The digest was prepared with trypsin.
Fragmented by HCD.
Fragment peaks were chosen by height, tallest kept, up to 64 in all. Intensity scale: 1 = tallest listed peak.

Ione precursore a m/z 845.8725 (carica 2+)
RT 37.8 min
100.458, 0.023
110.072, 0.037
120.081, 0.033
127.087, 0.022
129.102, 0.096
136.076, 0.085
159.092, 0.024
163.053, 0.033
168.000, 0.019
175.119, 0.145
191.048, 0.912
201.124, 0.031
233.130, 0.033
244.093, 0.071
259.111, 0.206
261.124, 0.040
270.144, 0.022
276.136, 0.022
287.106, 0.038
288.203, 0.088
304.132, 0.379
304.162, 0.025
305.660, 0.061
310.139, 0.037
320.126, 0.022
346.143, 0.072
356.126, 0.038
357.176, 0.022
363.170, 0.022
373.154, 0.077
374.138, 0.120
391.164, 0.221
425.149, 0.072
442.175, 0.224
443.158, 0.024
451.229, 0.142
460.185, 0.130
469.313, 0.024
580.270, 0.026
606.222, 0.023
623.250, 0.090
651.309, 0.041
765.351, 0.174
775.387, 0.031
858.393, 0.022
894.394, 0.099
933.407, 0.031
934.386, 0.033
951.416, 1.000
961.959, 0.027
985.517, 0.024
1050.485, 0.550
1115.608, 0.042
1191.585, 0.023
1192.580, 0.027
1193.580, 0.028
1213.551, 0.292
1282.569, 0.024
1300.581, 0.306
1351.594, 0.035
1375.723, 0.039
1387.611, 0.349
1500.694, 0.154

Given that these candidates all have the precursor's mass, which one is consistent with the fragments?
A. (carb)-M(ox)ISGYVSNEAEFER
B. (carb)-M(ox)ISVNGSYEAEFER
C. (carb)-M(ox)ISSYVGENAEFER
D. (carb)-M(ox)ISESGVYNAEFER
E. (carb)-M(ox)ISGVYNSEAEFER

C, that is, (carb)-M(ox)ISSYVGENAEFER. b and y ions with a match: 12 for A, 11 for B, 15 for C, 12 for D and 11 for E.

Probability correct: 0.90
Interpreted peaks:
- 175.12: y1
- 304.16: y2
- 451.23: y3
- 580.27: y4
- 651.31: y5
- 765.35: y6
- 894.39: y7
- 951.42: y8
- 1050.49: y9
- 1213.55: y10
- 1300.58: y11
- 1500.69: y13
- 191.05: b1
- 304.13: b2
- 391.16: b3
- 933.41: y8-H2O
- 934.39: y8-NH3
- 1282.57: y11-H2O
- 373.15: b3-H2O
- 460.19: b4-H2O
- 623.25: b5-H2O
- 163.05: a1
- 276.14: a2
- 363.17: a3
- 201.12: IS internal
- 244.09: EN internal
- 120.08: immonium F
- 136.08: immonium Y